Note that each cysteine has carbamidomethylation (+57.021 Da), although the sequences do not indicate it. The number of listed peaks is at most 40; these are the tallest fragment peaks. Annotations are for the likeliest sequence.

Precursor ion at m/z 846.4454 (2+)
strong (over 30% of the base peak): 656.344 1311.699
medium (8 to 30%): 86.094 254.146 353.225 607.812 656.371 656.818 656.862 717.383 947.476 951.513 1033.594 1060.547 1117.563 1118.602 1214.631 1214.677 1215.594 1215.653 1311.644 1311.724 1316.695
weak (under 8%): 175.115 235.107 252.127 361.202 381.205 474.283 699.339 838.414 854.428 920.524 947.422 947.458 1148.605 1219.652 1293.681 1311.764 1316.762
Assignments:
86.09,imm. L/I
254.15,a(3)
361.20,y(2)
474.28,y(3)
607.81,y(10)^2
656.34,y(11)^2
947.46,y(7)
1060.55,y(8)
1117.56,y(9)
1214.63,y(10)
1293.68,y(11)-H2O
1311.64,y(11)
ID: [-17.0265]-QGIVPPGLTENELWR [very high]
PTMs: cyclisation to pyroglutamate on the N-terminus
Formula: C77H118N20O23
Calculated mass: 1690.8679 Da
Precursor mass error: +4.9 ppm
Backbone bonds with an ion: 7 of 14
Taxon: Homo sapiens
Measured neutral mass: 1690.876 Da
Stretches of unproven order: Q1-V4, T9-E12, W14-R15

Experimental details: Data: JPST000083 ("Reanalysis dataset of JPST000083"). The sample under study is from Homo sapiens. Conditions of this sample: strain: 414C2 induced pluripotent stem cell line; material: cells. Digest: trypsin. Instrument for these spectra: TripleTOF 5600.